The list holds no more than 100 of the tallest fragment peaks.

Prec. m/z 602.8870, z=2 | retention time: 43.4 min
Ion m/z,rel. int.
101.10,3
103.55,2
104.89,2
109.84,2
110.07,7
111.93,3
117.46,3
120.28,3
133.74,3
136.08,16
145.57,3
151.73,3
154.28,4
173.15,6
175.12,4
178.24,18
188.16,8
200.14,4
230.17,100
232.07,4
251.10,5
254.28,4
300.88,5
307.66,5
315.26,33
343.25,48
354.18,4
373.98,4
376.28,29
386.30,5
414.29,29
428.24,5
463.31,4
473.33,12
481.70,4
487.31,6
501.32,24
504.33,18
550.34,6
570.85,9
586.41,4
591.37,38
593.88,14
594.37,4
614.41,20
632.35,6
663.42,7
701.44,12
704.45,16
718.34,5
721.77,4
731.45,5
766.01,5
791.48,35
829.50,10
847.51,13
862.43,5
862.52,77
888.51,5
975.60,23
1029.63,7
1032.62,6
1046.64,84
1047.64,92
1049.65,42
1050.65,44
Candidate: [TMT6plex]-IASLSQK[TMT6plex] - 98%
Calculated mass: 1203.7593 Da
Backbone bonds with an ion: 6 of 6
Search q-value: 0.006
From protein: Cystatin kininogen-type domain-containing protein (KNG1, A0ABI7ZEX4)
Protein positions: 241-247
Protein's organism: Felis catus
Observed mass: 1203.759 Da
Stretches of unproven order: none
Assigned peaks: 376.28 = y1 +K[TMT6plex], 504.33 = y2 +Q, 591.37 = y3 +S, 704.45 = y4 +L, 791.48 = y5 +S, 862.52 = y6 +A, 343.25 = b1 +[TMT6plex]-I, 414.29 = b2 +A, 501.32 = b3 +S, 614.41 = b4 +L, 701.44 = b5 +S, 829.50 = b6 +Q, 487.31 = y2-NH3, 315.26 = a1, 386.30 = a2, 473.33 = a3, 586.41 = a4, 593.88 = prec-H2O++, 594.37 = prec-NH3++, 230.17 = intact tag

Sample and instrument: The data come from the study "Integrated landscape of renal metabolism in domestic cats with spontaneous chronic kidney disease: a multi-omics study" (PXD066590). Sample: Felis catus. Recorded for this sample: material: kidney medulla. Digest: trypsin. The mass spectrometer used for acquisition was Orbitrap Fusion Lumos.